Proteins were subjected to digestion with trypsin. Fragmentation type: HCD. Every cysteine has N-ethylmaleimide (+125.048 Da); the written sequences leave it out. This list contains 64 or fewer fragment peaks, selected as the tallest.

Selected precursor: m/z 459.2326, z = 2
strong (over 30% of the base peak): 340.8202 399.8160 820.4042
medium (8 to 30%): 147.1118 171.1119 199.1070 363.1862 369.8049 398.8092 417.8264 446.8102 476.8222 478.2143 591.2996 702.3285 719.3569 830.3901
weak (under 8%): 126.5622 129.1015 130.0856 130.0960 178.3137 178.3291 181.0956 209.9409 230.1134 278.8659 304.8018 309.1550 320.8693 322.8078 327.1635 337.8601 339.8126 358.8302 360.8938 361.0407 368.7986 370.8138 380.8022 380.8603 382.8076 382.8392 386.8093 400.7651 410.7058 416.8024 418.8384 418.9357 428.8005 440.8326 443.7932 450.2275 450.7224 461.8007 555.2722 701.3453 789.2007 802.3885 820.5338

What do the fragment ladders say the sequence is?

The precursor is at m/z 459.2326, its charge is 2+, and its neutral mass is 916.451 Da.

y series from the C-terminal end, starting value H2O + H+ (19.018):
y1 147.1118: +128.0940 = K
y3 363.1862: +216.0744 = a gap consistent with D + T, or E + S
y4 478.2143: +115.0281 = D
y5 591.2996: +113.0853 = L/I
y6 719.3569: +128.0573 = Q
y7 820.4042: +101.0473 = T
Subtracting the last y ion from MH+: 97.05 = P

b series, N-terminal end first, starting from the mass of a proton (1.007):
b2 199.1070: +198.0997 = a gap consistent with P + T
b3 327.1635: +128.0565 = Q
b5 555.2722: +228.1087 = a gap consistent with D + L/I, or E + V, or M + P
From the last b ion to the whole peptide (MH+, less water): 344.18 = a stretch that the mass alone does not identify

These singly charged ions give only part of the sequence: PTQLD[gap 216.0744]K. I and L are not distinguished.

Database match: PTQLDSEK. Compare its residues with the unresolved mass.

216.0744 Da is SE, whose residues add up to 216.075.
Total: 916.450 Da calculated, 916.451 Da from the precursor.

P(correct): 0.99
Labelled peaks: y1-H2O at 129.10 | y1-NH3 at 130.09 | y1 at 147.11 | a2 at 171.11 | b2-H2O at 181.10 | b2 at 199.11 | b3-H2O at 309.16 | b3 at 327.16 | y3 at 363.19 | y7++ at 410.71 | precursor-H2O++ at 450.23 | precursor-NH3++ at 450.72 | y4 at 478.21 | b5 at 555.27 | y5 at 591.30 | y6-H2O at 701.35 | y6-NH3 at 702.33 | y6 at 719.36 | y7-H2O at 802.39 | y7 at 820.40